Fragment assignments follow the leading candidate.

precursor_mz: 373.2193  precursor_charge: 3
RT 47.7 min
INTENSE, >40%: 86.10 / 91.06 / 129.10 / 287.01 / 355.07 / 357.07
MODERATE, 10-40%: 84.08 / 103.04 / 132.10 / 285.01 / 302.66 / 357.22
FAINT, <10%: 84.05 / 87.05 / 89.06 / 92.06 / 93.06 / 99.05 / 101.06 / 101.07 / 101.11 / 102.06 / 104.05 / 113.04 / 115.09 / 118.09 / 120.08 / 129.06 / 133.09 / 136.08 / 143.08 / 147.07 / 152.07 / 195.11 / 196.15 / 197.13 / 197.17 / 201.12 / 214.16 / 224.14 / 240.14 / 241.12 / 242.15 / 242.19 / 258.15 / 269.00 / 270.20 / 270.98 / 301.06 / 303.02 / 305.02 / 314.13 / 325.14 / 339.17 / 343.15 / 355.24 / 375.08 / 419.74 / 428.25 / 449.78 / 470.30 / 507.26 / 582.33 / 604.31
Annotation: 132.10 is y1 +L, 258.15 is b2 +KE, 357.22 is b3 +V, 470.30 is b4 +L, 428.25 is b7++ +QKE, 240.14 is b2-H2O, 241.12 is b2-NH3, 419.74 is b7-NH3++, 101.11 is a1, 84.05 is Imm-E-H2O, 84.08 is Imm-K-NH3, 86.10 is Imm-L/I, 101.07 is Imm-Q, 102.06 is Imm-E, 104.05 is Imm-M
ID: KEVLQKEML (prob. 99%)
Calculated monoisotopic mass: 1116.6213 Da | Measured neutral mass: 1116.636 Da | Order not fixed by the main ion series: K1-E2, Q5-E7

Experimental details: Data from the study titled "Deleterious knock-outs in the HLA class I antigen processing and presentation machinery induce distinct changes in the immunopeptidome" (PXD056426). Material from Homo sapiens was analysed. Sample conditions: strain: HAP1; material: cultured cells; extract: HLA class I immunopeptides (W6/32 immunoprecipitation). Which protease was used? None; the peptides were measured undigested. Peptides were fragmented with HCD and the spectra were recorded on Q Exactive HF.